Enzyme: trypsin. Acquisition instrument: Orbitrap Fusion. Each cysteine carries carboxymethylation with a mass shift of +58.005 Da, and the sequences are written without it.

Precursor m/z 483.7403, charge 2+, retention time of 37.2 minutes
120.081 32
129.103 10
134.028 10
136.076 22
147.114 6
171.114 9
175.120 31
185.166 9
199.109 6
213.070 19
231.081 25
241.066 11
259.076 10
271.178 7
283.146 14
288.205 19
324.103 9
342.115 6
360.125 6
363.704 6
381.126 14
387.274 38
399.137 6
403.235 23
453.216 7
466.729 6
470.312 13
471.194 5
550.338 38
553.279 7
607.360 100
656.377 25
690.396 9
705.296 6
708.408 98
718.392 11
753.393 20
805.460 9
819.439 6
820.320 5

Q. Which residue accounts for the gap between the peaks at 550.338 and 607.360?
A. A residue mass of 57.021, that of glycine (G), matches the observed gap of 57.022.

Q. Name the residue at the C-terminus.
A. That is arginine (R).

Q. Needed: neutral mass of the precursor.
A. The neutral mass is 965.466 Da, from (m/z − 1.00728) × 2.

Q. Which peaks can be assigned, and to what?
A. 175.120 -> y1 | 288.205 -> y2 | 387.274 -> y3 | 550.338 -> y4 | 607.360 -> y5 | 708.408 -> y6 | 805.460 -> y7 | 403.235 -> y7²⁺ | 259.076 -> b2 | 360.125 -> b3 | 271.178 -> y2-NH3 | 690.396 -> y6-H2O | 241.066 -> b2-H2O | 342.115 -> b3-H2O | 399.137 -> b4-H2O | 134.028 -> a1 | 231.081 -> a2 | 171.114 -> int. PT-CO | 199.109 -> int. PT | 136.076 -> imm Y

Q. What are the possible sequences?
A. CPTGYVLR (almost certain)

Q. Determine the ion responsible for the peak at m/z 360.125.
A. The ion at m/z 360.125 is b3, corresponding to the first 3 residues (CPT), charge 1+.

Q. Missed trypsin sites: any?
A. None were missed.

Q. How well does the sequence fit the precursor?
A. Calculated m/z: 483.7393; error: +2.1 ppm.